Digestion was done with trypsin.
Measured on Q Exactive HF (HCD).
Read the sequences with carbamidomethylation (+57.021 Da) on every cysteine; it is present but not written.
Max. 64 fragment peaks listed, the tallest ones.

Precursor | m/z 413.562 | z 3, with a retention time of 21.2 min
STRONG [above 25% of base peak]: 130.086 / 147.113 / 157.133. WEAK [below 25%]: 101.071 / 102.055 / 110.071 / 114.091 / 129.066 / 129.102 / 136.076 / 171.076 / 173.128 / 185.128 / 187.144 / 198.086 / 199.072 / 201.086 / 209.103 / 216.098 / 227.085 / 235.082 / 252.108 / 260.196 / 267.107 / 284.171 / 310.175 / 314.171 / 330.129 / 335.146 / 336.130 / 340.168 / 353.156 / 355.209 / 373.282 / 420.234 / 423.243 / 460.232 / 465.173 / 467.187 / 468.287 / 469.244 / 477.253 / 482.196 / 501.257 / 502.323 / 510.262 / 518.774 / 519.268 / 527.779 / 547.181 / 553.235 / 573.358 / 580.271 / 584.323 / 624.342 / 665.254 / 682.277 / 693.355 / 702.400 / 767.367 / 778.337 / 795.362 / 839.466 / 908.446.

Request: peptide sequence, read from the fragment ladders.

The precursor m/z of 413.562 at charge 3+ translates to a neutral mass of 1237.664 Da.

y ladder, read from the C-terminal end, beginning with water plus a proton (19.018):
y1 147.113: +128.095 = K
y2 260.196: +113.083 = L/I
y3 373.282: +113.086 = L/I
y4 502.323: +129.041 = E
y5 573.358: +71.035 = A
y6 702.400: +129.042 = E
y7 839.466: +137.066 = H
Remaining mass between the last y ion and MH+: 399.21 = residues not identified by this step

So far the sequence reads <399.21>HEAELLK, with masses in place of the unread parts. L stands for leucine or isoleucine, which have the same mass.

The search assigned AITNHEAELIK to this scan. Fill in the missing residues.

AITN weighs 399.212, for the gap of 399.21.
Peptide mass: 1237.667 Da (calculated).

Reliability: 0.99
Annotated peaks: 147.113 y1; 260.196 y2; 373.282 y3; 187.144 y3 2+; 502.323 y4; 573.358 y5; 702.400 y6; 839.466 y7; 420.234 y7 2+; 477.253 y8 2+; 527.779 y9 2+; 584.323 y10 2+; 185.128 b2; 129.102 y1-H2O; 130.086 y1-NH3; 518.774 y9-H2O 2+; 519.268 b5-H2O; 157.133 a2; 198.086 int TN-H2O; 201.086 int EA; 216.098 int TN; 252.108 int NH; 267.107 int HE; 314.171 int AEL; 330.129 int EAE; 335.146 int TNH-H2O; 353.156 int TNH; 467.187 int HEAE; 482.196 int TNHE; 102.055 imm(E); 110.071 imm(H)